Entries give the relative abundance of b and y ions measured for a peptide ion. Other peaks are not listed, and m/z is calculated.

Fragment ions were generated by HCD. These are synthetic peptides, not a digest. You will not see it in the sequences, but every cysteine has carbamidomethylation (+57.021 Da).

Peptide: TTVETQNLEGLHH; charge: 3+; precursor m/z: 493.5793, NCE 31
156.077 100 y1
203.103 40 b2
293.136 20 y2
302.171 3 b3
406.220 4 y3
410.209 2 y7^2
431.214 11 b4
463.241 59 y4
524.762 18 y9^2
589.283 8 y10^2
592.284 64 y5
638.818 14 y11^2
660.320 8 b6
705.368 24 y6
774.363 11 b7
819.411 29 y7
1048.517 11 y9
1177.560 4 y10

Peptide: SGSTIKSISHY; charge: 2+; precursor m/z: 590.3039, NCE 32
145.061 22 b2
232.093 14 b3
319.140 71 y2
333.140 20 b4
406.172 30 y3
446.225 16 b5
474.761 18 y8^2
499.767 40 b10^2
518.277 31 y9^2
546.788 23 y10^2
606.288 68 y5
661.352 15 b7
734.383 100 y6
847.467 42 y7
861.468 70 b9
948.515 12 y8

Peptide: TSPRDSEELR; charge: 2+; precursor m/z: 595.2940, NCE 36
175.119 44 y1
189.087 13 b2
288.203 100 y2
417.246 13 y3
442.241 5 b4
451.696 3 b8^2
501.254 22 y8^2
544.770 6 y9^2
546.288 3 y4
557.268 14 b5
633.320 25 y5
644.300 2 b6
748.347 21 y6
773.342 19 b7
902.385 71 b8
1015.469 11 b9

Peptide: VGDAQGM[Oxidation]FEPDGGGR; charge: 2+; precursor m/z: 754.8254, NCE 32
157.097 6 b2
175.119 7 y1
232.140 3 y2
272.124 33 b3
289.162 4 y3
343.161 14 b4
344.156 2 y7^2
346.183 49 y4
461.210 6 y5
471.220 8 b5
528.241 2 b6
558.263 100 y6
583.748 2 y11^2
619.267 2 y12^2
675.277 3 b7
687.306 26 y7
705.291 2 y14^2
822.345 2 b8
834.374 39 y8
951.388 3 b9
981.409 11 y9
1038.431 48 y10
1166.490 8 y11
1237.527 2 y12
1409.575 2 y14

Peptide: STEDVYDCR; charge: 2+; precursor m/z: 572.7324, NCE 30
175.119 5 y1
189.087 35 b2
318.130 5 b3
335.150 51 y2
433.157 26 b4
450.177 23 y3
613.240 100 y4
712.308 40 y5
827.335 69 y6
956.378 64 y7

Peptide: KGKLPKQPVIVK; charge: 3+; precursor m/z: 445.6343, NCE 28
147.113 51 y1
186.124 10 b2
246.181 31 y2
278.197 25 y5^2
314.219 4 b3
326.729 22 b6^2
359.265 16 y3
390.758 59 b7^2
427.303 12 b4
454.800 14 y8^2
458.334 6 y4
488.819 22 b9^2
511.342 6 y9^2
524.355 10 b5
545.361 31 b10^2
555.386 100 y5
575.390 4 y10^2
594.895 14 b11^2
603.900 49 y11^2
683.445 8 y6
780.509 6 b7
811.540 2 y7
908.593 10 y8

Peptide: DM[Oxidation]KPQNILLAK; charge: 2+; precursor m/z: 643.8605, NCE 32
147.113 25 y1
218.150 42 y2
263.070 39 b2
331.234 21 y3
365.663 2 b6^2
391.165 6 b3
422.205 11 b7^2
444.318 15 y4
448.782 14 y8^2
478.747 6 b8^2
512.829 37 y9^2
535.289 1 b9^2
557.402 3 y5
586.347 32 y10^2
616.276 1 b5
671.445 6 y6
730.319 3 b6
799.504 4 y7
843.403 7 b7
896.556 100 y8
956.487 6 b8
1024.651 9 y9
1069.571 3 b9
1140.608 2 b10

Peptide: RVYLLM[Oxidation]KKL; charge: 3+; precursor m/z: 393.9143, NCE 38
132.102 7 y1
256.177 44 b2
260.197 28 y2
388.292 12 y3
419.240 100 b3
532.324 54 b4
535.327 9 y4
645.408 13 b5
648.411 3 y5